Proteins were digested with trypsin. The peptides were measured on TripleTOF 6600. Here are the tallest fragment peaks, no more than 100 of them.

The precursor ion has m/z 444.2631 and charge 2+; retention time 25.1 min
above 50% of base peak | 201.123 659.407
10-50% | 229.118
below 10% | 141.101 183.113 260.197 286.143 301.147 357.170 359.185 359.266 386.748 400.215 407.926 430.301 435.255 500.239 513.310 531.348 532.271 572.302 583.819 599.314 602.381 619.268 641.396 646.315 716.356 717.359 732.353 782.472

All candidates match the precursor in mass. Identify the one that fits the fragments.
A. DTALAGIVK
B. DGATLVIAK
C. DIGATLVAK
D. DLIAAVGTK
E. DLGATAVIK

Choice E (DLGATAVIK).

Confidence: 99%
Labelled peaks:
m/z 659.41: y7
m/z 201.12: a2
m/z 229.12: b2
m/z 531.35: y5
m/z 286.14: b3
m/z 602.38: y6
m/z 430.30: y4
m/z 386.75: y8^2+
m/z 260.20: y2
m/z 435.26: precursor-H2O^2+
m/z 301.15: internal GATA
m/z 641.40: y7-H2O
m/z 357.17: b4
m/z 359.27: y3